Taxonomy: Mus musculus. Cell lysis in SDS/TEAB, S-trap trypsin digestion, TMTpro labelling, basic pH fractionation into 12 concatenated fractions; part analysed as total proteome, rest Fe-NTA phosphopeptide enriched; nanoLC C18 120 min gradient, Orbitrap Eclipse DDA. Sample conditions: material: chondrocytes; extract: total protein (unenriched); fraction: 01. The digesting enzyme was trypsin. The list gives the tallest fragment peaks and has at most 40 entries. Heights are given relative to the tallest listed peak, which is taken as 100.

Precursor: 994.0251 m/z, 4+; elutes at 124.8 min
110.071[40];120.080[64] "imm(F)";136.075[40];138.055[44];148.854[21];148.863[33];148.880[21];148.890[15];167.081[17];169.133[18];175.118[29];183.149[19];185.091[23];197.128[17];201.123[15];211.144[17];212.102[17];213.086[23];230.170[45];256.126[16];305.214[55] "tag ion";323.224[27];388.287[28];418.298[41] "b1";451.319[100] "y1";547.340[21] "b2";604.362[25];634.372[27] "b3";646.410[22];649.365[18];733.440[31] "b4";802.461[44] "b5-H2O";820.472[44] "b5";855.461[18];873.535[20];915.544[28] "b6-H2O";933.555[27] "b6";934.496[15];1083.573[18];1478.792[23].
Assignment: (tmtpro)-LESVSLPVPSLFADNNMEVFNPPSSSATSTVK(tmtpro), tentative, 60%